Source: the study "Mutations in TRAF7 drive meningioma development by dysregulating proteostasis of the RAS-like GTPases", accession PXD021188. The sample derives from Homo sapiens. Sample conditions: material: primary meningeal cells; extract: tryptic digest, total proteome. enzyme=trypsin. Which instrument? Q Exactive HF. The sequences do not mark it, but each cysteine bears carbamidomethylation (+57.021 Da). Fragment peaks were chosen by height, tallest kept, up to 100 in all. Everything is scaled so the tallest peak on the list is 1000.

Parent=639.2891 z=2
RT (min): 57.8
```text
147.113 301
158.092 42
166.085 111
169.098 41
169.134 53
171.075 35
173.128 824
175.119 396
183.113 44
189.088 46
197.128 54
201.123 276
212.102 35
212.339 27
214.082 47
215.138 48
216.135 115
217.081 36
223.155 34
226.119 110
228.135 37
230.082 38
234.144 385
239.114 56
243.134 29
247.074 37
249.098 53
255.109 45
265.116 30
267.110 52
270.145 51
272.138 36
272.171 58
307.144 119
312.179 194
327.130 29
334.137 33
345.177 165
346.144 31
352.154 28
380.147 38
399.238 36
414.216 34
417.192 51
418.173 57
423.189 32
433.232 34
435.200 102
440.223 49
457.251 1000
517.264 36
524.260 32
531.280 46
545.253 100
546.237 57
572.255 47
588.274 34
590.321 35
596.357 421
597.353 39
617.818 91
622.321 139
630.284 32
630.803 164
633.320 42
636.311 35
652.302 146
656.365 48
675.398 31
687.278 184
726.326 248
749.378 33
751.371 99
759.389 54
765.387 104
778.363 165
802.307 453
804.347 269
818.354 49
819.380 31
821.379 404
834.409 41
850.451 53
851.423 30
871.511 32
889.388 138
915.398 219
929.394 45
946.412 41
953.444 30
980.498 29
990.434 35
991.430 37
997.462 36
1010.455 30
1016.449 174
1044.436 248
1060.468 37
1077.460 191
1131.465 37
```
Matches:
1. DRNWDDIESK, probability 0.99
Modified residues: none; Formula: C53H80N16O21; Calculated monoisotopic mass: 1276.5684 Da; Precursor mass error: -3.7 ppm; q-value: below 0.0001; Precursor neutral mass: 1276.564 Da; Residues the ladder does not order: D1-R2, N3-W4
Fragment ions: 147.113 (y(1)), 216.135 (y(2)-H2O), 234.144 (y(2)), 255.109 (b(2)-NH3), 272.138 (b(2)), 345.177 (y(3)-H2O), 572.255 (b(4)), 630.284 (precursor-H2O^2), 687.278 (b(5)), 802.307 (b(6)), 915.398 (b(7)), 1044.436 (b(8)), 1131.465 (b(9))